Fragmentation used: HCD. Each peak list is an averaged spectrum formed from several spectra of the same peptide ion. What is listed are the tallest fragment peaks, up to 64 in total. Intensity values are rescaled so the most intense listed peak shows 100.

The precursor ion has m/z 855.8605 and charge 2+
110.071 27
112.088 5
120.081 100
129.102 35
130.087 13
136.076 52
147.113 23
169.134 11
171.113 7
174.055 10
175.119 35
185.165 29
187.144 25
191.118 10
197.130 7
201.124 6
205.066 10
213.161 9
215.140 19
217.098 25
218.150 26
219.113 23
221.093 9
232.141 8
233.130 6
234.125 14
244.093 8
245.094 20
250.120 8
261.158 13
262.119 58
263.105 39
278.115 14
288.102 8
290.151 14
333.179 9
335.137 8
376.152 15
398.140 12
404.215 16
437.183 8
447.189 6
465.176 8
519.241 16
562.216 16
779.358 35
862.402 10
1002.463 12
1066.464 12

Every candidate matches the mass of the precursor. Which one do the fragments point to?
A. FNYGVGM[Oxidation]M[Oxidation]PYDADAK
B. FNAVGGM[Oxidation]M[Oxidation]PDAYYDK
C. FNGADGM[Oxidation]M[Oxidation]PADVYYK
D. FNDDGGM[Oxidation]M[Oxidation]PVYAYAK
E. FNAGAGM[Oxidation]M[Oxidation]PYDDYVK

Chosen: A (FNYGVGM[Oxidation]M[Oxidation]PYDADAK). Matched b and y ions by option: 7 for A, 2 for B, 4 for C, 3 for D and 2 for E.

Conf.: confident
Fragment ions:
120.081	immonium F
262.119	b2
136.076	immonium Y
779.358	y7
129.102	y1-H2O
218.150	y2
147.113	y1
245.094	b2-NH3
404.215	y4
562.216	PYDAD internal
519.241	y5
376.152	PYD internal
234.125	a2
278.115	NY internal
130.087	y1-NH3
1066.464	y10-CH4SO
862.402	y8-CH4SO
205.066	GM[Oxidation] internal
221.093	YG internal
333.179	y3
250.120	NY-CO internal
335.137	NYG internal
465.176	b4-NH3
447.189	PYDA internal
201.124	y2-NH3